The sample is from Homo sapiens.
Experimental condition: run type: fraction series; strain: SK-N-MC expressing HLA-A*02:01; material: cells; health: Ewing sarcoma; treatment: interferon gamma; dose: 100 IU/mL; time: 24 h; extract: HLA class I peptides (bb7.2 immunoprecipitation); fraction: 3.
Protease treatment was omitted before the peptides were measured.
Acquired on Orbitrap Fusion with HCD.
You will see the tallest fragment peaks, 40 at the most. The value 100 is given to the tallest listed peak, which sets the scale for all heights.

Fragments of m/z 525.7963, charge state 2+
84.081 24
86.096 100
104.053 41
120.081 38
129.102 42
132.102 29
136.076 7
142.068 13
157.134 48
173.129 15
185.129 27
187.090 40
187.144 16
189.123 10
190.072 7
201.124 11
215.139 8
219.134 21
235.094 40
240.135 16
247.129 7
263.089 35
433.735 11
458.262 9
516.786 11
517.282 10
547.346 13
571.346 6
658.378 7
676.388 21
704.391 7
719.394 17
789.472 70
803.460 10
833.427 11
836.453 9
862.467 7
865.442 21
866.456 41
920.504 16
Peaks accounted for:
ion	m/z
y1 +L	132.102
y2 +G	189.123
y7	719.394
y8 +F	866.456
y8 2+	433.735
b2 +AL	185.129
b8	862.467
a2	157.134
p-H2O 2+	516.786
p-NH3 2+	517.282
imm. K-NH3	84.081
imm. L/I	86.096
imm. F	120.081
Best candidate: ALFSEKSVGL (90%)
Monoisotopic mass: 1049.5757 Da | Precursor mass error: +2.2 ppm | Taxon: Homo sapiens